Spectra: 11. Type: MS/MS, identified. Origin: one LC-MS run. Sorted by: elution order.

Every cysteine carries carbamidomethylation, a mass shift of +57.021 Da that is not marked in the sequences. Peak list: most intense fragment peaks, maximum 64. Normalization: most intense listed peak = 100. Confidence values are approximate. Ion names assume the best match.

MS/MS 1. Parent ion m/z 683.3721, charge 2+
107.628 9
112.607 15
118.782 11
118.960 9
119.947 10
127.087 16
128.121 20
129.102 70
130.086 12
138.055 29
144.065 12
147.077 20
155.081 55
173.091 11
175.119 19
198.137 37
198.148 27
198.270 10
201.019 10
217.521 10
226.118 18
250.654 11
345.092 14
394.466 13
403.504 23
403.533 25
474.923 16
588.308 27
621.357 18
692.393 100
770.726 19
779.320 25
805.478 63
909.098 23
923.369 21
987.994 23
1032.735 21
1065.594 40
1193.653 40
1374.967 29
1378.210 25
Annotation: y7 at 692.393, y1-H2O at 129.102, y8 at 805.478, b2-H2O at 155.081, y10 at 1065.594, y12 at 1193.653, y6 at 621.357, b3-H2O at 226.118, y1-NH3 at 130.086, b2 at 173.091
ID: ATAGPYIASGTTKK
Confidence in the match: 90%
Formula: C60H100N16O20 | Precursor mass error: -0.2 ppm | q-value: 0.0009 | Observed mass: 1364.730 Da | Order not shown by the fragments: A1-T2, A3-G4, P5-Y6, S9-K14

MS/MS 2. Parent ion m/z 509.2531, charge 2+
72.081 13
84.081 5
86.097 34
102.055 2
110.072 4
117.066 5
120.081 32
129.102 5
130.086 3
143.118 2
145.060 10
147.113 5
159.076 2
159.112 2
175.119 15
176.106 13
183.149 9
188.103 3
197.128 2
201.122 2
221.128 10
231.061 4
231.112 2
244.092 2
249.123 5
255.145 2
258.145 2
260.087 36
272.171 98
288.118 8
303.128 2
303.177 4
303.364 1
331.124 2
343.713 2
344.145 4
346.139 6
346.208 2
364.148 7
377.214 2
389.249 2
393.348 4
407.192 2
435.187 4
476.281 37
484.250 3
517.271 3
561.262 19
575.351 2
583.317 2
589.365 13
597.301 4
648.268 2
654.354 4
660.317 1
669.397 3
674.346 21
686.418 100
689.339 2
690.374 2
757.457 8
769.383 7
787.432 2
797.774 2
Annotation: y2 at 272.171, imm F at 120.081, y1 at 175.119, imm V at 72.081, a2 at 221.128, TDA internal at 288.118, b3 at 364.148, y7 at 769.383, b3-H2O at 346.139, b2 at 249.123, y6 at 654.354, b4 at 435.187, y4 at 484.250, y2-NH3 at 255.145, a4 at 407.192, b2-H2O at 231.112, y5 at 583.317
ID: FTDAVPDPR
Confidence in the match: 99%
Formula: C45H68N12O15 | Precursor mass error: -1.0 ppm | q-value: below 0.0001 | Observed mass: 1016.492 Da | Order not shown by the fragments: F1-T2, P6-D7
Probable second peptide in the scan: SGDAPISLTR, 2+, precursor 508.77. Ions: b2 at 145.060, b3 at 260.087, b4 at 331.124, y3 at 389.249, y4 at 476.281, y5 at 589.365, y6 at 686.418, y7 at 757.457

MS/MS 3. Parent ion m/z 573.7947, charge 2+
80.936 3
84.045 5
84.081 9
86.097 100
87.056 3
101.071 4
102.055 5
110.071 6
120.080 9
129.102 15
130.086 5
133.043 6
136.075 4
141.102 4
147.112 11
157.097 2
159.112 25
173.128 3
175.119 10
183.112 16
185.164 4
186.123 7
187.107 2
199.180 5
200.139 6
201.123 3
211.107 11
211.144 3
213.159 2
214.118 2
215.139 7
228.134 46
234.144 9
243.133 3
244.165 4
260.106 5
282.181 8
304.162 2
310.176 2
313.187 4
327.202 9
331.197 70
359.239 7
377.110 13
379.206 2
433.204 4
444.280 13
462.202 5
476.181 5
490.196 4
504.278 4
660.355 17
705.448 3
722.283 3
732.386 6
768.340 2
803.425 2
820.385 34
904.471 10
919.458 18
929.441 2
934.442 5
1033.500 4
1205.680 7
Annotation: imm L/I at 86.097, y3 at 331.197, b2 at 228.134, y7 at 820.385, y8 at 919.458, y6 at 660.355, y1-H2O at 129.102, CTD internal at 377.110, y4 at 444.280, b2-NH3 at 211.107, y1 at 147.112, imm K-NH3 at 84.081, b3 at 327.202, y2 at 234.144, NV-CO internal at 186.123, a2 at 200.139, imm C(cam) at 133.043, VC internal at 260.106, VCTD internal at 476.181, y1-NH3 at 130.086, y3-H2O at 313.187, CTDI internal at 490.196, y9 at 1033.500, IP internal at 211.144, imm N at 87.056, b3-NH3 at 310.176, NV internal at 214.118
ID: LNVCTDIPSK
Confidence in the match: 99%
Formula: C48H83N13O17S | Precursor mass error: -0.2 ppm | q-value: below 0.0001 | Observed mass: 1145.575 Da | Order not shown by the fragments: T5-D6

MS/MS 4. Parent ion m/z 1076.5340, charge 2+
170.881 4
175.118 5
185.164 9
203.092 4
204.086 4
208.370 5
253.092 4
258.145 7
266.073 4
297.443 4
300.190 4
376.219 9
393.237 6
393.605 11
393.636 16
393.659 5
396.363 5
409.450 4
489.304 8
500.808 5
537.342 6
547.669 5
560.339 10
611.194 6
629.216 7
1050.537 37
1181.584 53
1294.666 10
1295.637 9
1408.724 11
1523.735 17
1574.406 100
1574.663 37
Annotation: y11 at 1181.584, y10 at 1050.537, y14 at 1523.735, y13 at 1408.724, y12 at 1294.666, y5 at 560.339, y3 at 376.219, a2 at 185.164, y4 at 489.304, y2-NH3 at 258.145, b3 at 300.190
ID: LVSGSGGADNLMSTNSTALTQK
Confidence in the match: 90%
Formula: C87H150N26O35S | Precursor mass error: +2.6 ppm | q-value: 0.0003 | Observed mass: 2151.053 Da | Order not shown by the fragments: L1-S3, G4-A8, S13-T17, T20-K22

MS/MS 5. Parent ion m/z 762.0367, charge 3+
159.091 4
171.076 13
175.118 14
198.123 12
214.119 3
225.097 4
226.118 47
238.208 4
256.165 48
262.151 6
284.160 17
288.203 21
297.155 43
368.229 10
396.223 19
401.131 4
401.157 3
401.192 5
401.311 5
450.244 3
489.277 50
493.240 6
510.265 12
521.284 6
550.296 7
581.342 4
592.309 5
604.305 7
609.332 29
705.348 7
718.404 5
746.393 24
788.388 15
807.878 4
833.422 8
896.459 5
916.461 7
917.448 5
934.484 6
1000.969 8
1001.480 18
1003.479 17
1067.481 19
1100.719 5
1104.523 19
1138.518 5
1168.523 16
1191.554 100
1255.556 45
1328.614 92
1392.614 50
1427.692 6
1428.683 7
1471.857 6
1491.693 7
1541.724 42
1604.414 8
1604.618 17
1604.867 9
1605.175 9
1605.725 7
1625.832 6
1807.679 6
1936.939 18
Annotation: y11-CH4SO at 1191.554, y12-CH4SO at 1328.614, y4 at 489.277, y12 at 1392.614, a3 at 256.165, y11 at 1255.556, PQA internal at 297.155, y14-CH4SO at 1541.724, PQAVNV internal at 609.332, y10-CH4SO at 1104.523, GIPQ internal at 396.223, y9 at 1067.481, y18-CH4SO at 1936.939, y9-CH4SO at 1003.479, b3 at 284.160, y10 at 1168.523, y7-CH4SO at 788.388, y1 at 175.118, b2 at 171.076, PQAVN internal at 510.265, y18++ at 1000.969, y13 at 1491.693, y14 at 1605.725, y13-CH4SO 13C at 1428.683, y6 at 705.348, y5 at 604.305, y13-CH4SO at 1427.692, y2 at 262.151, VNVH internal at 450.244
ID: (+42.01)-AGIPQAVNVHSTSQM(+15.99)TDNLSR
Confidence in the match: 99%
Formula: C93H154N30O35S | Precursor mass error: -1.4 ppm | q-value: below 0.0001 | Observed mass: 2283.088 Da | Order not shown by the fragments: A1-G2, P4-V7, S13-M15, N18-L19

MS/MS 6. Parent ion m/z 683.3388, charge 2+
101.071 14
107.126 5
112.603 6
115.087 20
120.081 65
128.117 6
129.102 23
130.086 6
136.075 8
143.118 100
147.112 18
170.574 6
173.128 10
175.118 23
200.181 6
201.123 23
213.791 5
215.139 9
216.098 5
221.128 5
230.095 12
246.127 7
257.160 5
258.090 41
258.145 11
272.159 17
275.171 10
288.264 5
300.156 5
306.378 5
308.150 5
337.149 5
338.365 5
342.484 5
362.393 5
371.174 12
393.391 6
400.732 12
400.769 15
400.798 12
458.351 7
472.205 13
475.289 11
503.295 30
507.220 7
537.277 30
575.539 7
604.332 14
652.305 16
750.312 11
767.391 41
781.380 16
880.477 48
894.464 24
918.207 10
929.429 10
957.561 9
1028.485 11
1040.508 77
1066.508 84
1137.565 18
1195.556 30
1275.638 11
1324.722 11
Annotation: y8 at 1040.508, y7 at 880.477, y6 at 767.391, a2 at 201.123, y1-H2O at 129.102, y9 at 1137.565, y1 at 147.112, imm Q at 101.071, y5 at 604.332, PCI internal at 371.174, y4 at 475.289, PCIYES internal at 750.312, y2-NH3 at 258.145, y2 at 275.171, imm Y at 136.075, y1-NH3 at 130.086, y2-H2O at 257.160
ID: LDPCIYESLQK
Confidence in the match: 99%
Formula: C60H96N14O20S | Precursor mass error: -1.1 ppm | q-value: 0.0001 | Observed mass: 1364.663 Da | Order not shown by the fragments: L1-D2, S8-L9

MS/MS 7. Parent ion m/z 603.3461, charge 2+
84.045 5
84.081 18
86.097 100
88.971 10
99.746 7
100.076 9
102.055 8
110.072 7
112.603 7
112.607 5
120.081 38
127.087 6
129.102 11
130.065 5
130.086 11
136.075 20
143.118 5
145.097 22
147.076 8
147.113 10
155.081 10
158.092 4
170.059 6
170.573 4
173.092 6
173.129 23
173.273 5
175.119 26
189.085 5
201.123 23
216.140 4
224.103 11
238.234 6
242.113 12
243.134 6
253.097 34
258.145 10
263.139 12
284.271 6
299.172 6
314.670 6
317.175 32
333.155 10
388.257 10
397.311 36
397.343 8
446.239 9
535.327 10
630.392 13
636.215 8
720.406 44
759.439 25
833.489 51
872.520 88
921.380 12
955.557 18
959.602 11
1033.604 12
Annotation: imm L/I at 86.097, y7 at 833.489, y6 at 720.406, imm F at 120.081, a2 at 145.097, imm K-NH3 at 84.081, y9 at 1033.604, b3-H2O at 242.113, y1-H2O at 129.102, y1-NH3 at 130.086, b2-H2O at 155.081, NAF internal at 333.155, y4 at 535.327, y3 at 388.257, y1 at 147.113, y2-NH3 at 258.145, LNAF internal at 446.239, LNA internal at 299.172, b2 at 173.092, imm Q-NH3 at 84.045
ID: ATSILNAFLQK
Confidence in the match: 99%
Formula: C55H92N14O16 | Precursor mass error: -3.3 ppm | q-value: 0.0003 | Observed mass: 1204.678 Da | Order not shown by the fragments: A1-T2, S3-I4, N6-A7, L9-Q10

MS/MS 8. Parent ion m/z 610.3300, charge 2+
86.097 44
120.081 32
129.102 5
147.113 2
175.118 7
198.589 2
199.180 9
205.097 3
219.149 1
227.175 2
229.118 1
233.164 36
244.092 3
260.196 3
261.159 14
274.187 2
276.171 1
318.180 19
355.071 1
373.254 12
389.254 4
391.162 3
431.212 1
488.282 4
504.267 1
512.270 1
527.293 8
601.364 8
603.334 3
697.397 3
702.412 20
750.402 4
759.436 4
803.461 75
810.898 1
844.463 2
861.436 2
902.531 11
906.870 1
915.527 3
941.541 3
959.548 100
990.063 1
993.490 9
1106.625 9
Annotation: imm L/I at 86.097, imm F at 120.081, a2 at 199.180, y8 at 993.490, y1-H2O at 129.102, y6 at 750.402, DQF internal at 391.162, y2 at 260.196, y5 at 603.334, y7-NH3 at 861.436, b2 at 227.175, y1 at 147.113, y4 at 504.267
ID: LLDQFVEDLK
Confidence in the match: 99%
Formula: C56H90N12O18 | Precursor mass error: -3.4 ppm | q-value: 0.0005 | Observed mass: 1218.645 Da | Order not shown by the fragments: D3-Q4, E7-D8
Probable second peptide in the scan: LFGVTTLDVVR, 2+, precursor 610.35. Ions: y1 at 175.118, b2 at 261.159, y2 at 274.187, b3 at 318.180, y3 at 373.254, y4 at 488.282, y5 at 601.364, y6 at 702.412, y7 at 803.461, y8 at 902.531, y9 at 959.548, y10 at 1106.625

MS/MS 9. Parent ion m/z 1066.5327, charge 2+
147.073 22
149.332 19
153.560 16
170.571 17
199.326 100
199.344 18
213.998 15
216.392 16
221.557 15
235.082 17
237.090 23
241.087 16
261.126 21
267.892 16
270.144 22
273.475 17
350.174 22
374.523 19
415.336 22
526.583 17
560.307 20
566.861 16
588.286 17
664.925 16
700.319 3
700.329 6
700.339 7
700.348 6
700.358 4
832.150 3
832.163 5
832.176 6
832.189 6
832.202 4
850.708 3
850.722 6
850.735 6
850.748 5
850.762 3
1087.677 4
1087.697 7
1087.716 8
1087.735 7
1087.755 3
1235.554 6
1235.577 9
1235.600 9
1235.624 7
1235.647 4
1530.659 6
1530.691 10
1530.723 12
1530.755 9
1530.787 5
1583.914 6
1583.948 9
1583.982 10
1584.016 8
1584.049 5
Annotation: y2 at 237.090, y3 at 350.174, y5 at 560.307, y15 at 1530.755, y12 at 1235.600
ID: INSSLSPPTPGYSPSSPIIM(+15.99)A
Confidence in the match: 90%
Formula: C94H150N22O32S | Precursor mass error: +0.1 ppm | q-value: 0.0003 | Observed mass: 2131.051 Da | Order not shown by the fragments: I1-S6, P7-T9, P10-S16, P17-I18, M20-A21

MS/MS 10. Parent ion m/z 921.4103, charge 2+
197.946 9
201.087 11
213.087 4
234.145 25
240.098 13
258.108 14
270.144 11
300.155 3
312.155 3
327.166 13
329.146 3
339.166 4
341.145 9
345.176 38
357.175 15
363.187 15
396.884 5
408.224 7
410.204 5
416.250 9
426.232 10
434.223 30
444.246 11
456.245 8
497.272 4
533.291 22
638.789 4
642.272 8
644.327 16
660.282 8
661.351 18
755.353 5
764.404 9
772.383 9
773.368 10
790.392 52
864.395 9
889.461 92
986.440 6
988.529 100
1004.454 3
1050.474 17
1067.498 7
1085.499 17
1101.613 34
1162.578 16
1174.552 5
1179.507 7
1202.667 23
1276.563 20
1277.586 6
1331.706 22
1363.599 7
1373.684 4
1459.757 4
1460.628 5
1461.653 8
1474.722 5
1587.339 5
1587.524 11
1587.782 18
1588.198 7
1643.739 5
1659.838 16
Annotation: y4 at 434.223, y11 at 1276.563, y9 at 1050.474, y8 at 864.395, y10 at 1179.507, y12 at 1363.599, y13 at 1460.628, y11++ at 638.789
ID: FSFPSPEWDDISESAK
Confidence in the match: 90%
Formula: C84H116N18O29 | Precursor mass error: -5.2 ppm | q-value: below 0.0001 | Observed mass: 1840.806 Da | Order not shown by the fragments: F1-F3, D9-S12, E13-K16
Probable second peptide in the scan: STVGVAEESGSVAEQETLVVEQVAESK, 3+, precursor 921.46. Ions: y2 at 234.145, b4 at 345.176, y3 at 363.187, b5 at 444.246, y5 at 533.291, b7 at 644.327, y6 at 661.351, b8 at 773.368, y7 at 790.392, y8 at 889.461, y9 at 988.529, b11 at 1004.454, y10 at 1101.613, b13 at 1174.552, y11 at 1202.667, y12 at 1331.706, y13 at 1459.757, y15 at 1659.838

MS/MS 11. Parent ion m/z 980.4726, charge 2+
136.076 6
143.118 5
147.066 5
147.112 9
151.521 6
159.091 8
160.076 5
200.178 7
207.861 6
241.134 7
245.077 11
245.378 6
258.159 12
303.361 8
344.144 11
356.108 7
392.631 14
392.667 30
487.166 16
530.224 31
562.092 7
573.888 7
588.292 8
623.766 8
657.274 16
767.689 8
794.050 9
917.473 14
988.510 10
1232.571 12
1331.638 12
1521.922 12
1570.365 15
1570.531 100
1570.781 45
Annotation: b4 at 530.224, y7 at 917.473, a2 at 258.159, y10 at 1232.571, y11 at 1331.638, VDE internal at 344.144, y8 at 988.510, y1 at 147.112, imm W at 159.091, imm Y at 136.076
ID: WVDEVVEDAPYFTYVK
Confidence in the match: 90%
Formula: C94H130N18O28 | Precursor mass error: +0.2 ppm | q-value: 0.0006 | Observed mass: 1958.931 Da | Order not shown by the fragments: W1-E4, E7-D8, P10-V15

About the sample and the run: The material is from Schistosoma mansoni. Experimental condition: material: esophageal fragment of adult worm; time: adult, 45 days after mouse infection. The peptides come from proteins digested with trypsin. Spectrometer: Q Exactive HF.